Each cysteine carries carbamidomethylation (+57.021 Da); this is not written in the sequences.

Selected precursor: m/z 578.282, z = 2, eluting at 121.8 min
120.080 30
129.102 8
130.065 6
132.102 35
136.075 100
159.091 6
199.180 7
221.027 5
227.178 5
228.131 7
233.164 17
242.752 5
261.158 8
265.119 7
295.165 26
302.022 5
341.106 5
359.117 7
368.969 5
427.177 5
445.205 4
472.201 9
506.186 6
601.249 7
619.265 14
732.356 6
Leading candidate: FIEDNIEYI (high, 99%)
PTMs: none
Explained intensity: 75%
Cleavages seen: 5 of 8
From protein: Afamin (AFM, P43652)
Location: 38-46
Protein's organism: Homo sapiens
Observed mass: 1154.549 Da
Termini: one end was not made by the enzyme
Fragment matches: {"F immonium": 120.080, "y(1)": 132.102, "Y immonium": 136.075, "a(2)": 233.164, "b(2)": 261.158, "y(2)": 295.165, "internal EDN-H2O": 341.106, "internal EDN": 359.117, "internal IEDN": 472.201, "b(5)": 619.265, "b(6)": 732.356}

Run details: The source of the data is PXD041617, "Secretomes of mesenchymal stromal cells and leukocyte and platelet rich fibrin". The sample was taken from Homo sapiens. Proteolysis: trypsin. Spectra were acquired by HCD fragmentation; the instrument was LTQ Orbitrap Elite.